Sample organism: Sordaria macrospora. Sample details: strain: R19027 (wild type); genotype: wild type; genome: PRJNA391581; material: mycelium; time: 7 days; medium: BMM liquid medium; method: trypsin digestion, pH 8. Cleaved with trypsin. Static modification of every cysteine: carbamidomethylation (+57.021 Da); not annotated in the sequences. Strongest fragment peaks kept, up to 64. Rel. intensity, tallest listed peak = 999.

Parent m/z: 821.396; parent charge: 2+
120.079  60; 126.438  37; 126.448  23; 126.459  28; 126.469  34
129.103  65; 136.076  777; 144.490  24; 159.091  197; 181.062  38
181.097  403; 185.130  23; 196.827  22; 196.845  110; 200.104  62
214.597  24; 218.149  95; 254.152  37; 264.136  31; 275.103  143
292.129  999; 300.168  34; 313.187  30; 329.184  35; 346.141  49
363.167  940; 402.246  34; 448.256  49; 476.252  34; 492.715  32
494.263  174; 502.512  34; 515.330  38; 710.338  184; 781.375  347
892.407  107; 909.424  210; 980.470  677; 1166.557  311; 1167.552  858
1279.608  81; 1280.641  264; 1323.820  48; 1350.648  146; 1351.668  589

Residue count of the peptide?
A total of 14 residues.

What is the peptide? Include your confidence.
YQALWAQASEFEAK, probability 0.99

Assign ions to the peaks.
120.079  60 immonium F; 126.438  37 none; 126.448  23 none; 126.459  28 none; 126.469  34 none
129.103  65 y1-H2O; 136.076  777 immonium Y; 144.490  24 none; 159.091  197 immonium W; 181.062  38 none
181.097  403 none; 185.130  23 internal AL; 196.827  22 none; 196.845  110 none; 200.104  62 internal QA
214.597  24 none; 218.149  95 y2; 254.152  37 none; 264.136  31 a2; 275.103  143 b2-NH3
292.129  999 b2; 300.168  34 none; 313.187  30 internal QAL; 329.184  35 y3-H2O; 346.141  49 b3-NH3
363.167  940 b3; 402.246  34 none; 448.256  49 a4; 476.252  34 b4; 492.715  32 none
494.263  174 y4; 502.512  34 none; 515.330  38 none; 710.338  184 y6; 781.375  347 y7
892.407  107 y8-NH3; 909.424  210 y8; 980.470  677 y9; 1166.557  311 y10; 1167.552  858 none
1279.608  81 none; 1280.641  264 none; 1323.820  48 none; 1350.648  146 none; 1351.668  589 none

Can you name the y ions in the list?
y2, y4, y6, y7, y8, y9 and y10.